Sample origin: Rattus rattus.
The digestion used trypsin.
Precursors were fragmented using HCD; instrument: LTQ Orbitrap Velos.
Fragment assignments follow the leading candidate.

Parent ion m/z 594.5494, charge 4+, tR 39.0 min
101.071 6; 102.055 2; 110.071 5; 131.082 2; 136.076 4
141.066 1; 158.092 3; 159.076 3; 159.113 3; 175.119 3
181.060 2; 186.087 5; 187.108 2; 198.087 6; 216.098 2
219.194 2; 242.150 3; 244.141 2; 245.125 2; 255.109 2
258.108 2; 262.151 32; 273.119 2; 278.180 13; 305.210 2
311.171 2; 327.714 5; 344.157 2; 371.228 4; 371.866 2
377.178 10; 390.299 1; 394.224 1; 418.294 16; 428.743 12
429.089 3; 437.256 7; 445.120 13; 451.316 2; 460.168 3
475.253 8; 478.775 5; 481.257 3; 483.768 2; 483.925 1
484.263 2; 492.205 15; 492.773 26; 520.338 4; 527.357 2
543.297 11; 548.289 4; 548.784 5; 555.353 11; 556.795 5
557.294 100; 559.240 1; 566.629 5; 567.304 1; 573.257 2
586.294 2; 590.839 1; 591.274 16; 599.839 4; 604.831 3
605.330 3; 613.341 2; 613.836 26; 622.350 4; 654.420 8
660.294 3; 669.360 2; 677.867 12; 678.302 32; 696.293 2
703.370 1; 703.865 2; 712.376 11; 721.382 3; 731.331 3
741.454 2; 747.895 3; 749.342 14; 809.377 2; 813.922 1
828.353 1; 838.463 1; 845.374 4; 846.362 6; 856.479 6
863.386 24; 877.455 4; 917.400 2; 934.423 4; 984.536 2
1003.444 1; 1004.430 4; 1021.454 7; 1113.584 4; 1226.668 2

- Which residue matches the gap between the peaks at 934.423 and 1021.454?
  Peak-to-peak difference 87.031; matches serine (S), residue mass 87.032.

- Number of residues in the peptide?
  A total of 19 residues.

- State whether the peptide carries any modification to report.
  Yes, namely an iTRAQ 8-plex tag on the N-terminus.

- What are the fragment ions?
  [(101.071, "imm Q"), (102.055, "imm E"), (110.071, "imm H"), (131.082, "internal SA-CO"), (141.066, "internal SA-H2O"), (158.092, "y_1-NH3+"), (159.076, "internal SA"), (159.113, "internal VS-CO"), (175.119, "y_1+"), (186.087, "internal AN"), (187.108, "internal VS"), (198.087, "internal QS-H2O"), (216.098, "internal QS"), (242.150, "internal LQ"), (244.141, "y_2-H2O+"), (245.125, "y_2-NH3+"), (255.109, "internal SAN-H2O"), (258.108, "internal QE"), (262.151, "y_2+"), (273.119, "internal SAN"), (278.180, "b_2++"), (305.210, "tag ion"), (327.714, "b_3++"), (344.157, "internal SANA"), (371.228, "b_4++"), (377.178, "y_3+"), (390.299, "a_1+"), (418.294, "b_1+"), (428.743, "b_5++"), (460.168, "internal SDQE"), (483.768, "b_6-H2O++"), (484.263, "b_6-NH3++"), (492.205, "y_4+"), (492.773, "b_6++"), (527.357, "a_2+"), (548.289, "b_7-H2O++"), (548.784, "b_7-NH3++"), (555.353, "b_2+"), (557.294, "b_7++"), (573.257, "y_5-H2O+"), (591.274, "y_5+"), (604.831, "b_8-H2O++"), (605.330, "b_8-NH3++"), (613.836, "b_8++"), (654.420, "b_3+"), (660.294, "y_6-H2O+"), (669.360, "b_9-NH3++"), (677.867, "b_9++"), (678.302, "y_6+"), (712.376, "b_10-H2O++"), (721.382, "b_10++"), (731.331, "y_7-H2O+"), (741.454, "b_4+"), (747.895, "b_11-H2O++"), (749.342, "y_7+"), (813.922, "b_12++"), (838.463, "b_5-H2O+"), (845.374, "y_8-H2O+"), (846.362, "y_8-NH3+"), (856.479, "b_5+"), (863.386, "y_8+"), (917.400, "y_9-NH3+"), (934.423, "y_9+"), (984.536, "b_6+"), (1003.444, "y_10-H2O+"), (1004.430, "y_10-NH3+"), (1021.454, "y_10+"), (1113.584, "b_7+"), (1226.668, "b_8+")]

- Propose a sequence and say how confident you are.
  {"(itraq8)-IHVSDQELQSANASVDDSR": "99%"}

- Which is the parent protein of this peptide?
  Ubiquitin-like modifier-activating enzyme 1 (Uba1, Q5U300, Rattus norvegicus), residues 807 to 825.

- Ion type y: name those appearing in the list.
  y1, y2, y3, y4, y5, y6, y7, y8, y9 and y10.